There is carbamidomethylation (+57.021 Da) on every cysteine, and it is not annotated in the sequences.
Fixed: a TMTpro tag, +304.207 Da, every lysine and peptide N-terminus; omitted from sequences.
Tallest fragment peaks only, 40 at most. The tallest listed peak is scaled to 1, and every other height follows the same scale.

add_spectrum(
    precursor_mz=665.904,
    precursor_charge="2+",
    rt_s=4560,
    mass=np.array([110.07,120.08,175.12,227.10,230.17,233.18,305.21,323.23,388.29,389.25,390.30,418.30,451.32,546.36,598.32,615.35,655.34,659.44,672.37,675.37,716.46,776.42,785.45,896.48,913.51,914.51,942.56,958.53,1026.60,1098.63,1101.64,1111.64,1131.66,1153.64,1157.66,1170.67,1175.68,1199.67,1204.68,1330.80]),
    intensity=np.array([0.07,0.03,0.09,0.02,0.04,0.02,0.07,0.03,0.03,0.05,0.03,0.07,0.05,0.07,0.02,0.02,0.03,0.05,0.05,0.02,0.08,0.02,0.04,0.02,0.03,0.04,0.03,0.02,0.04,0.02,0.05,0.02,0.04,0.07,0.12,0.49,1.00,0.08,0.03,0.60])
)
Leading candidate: LQLGPETLR (prob. 0.99)
Mods: only the fixed ones | Calculated monoisotopic mass: 1329.7941 Da | Share of listed intensity explained: 38% | Bond coverage: 6 of 8 | Source protein: Alpha-methylacyl-CoA racemase (Amacr, P70473) | Position in protein: 88-96 | Order not fixed by the main ion series: P5-E6, T7-L8
Fragment matches: precursor+ (1330.80), y1+ (175.12), b4+ (716.46), b2+ (546.36), b1+ (418.30), whole tag (305.21), b3+ (659.44), y6+ (672.37), y3+ (389.25), y7+ (785.45), y8+ M+1 (914.51), y8+ (913.51), b6+ (942.56), a1+ (390.30), y6-NH3+ (655.34), y5+ (615.35), y8-NH3+ (896.48), y5-NH3+ (598.32)

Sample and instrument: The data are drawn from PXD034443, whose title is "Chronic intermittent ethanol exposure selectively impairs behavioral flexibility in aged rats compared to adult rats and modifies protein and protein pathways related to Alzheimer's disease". Sample from Rattus norvegicus. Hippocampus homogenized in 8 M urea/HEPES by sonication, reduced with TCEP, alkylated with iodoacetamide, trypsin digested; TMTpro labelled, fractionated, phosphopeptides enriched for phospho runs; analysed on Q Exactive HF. Recorded for this sample: material: hippocampus; time: young adult (8 weeks old at start); tmt mix: ethanol gavage and water gavage rats; fraction: 7. Proteolysis was carried out with trypsin. Spectra were acquired on Q Exactive HF.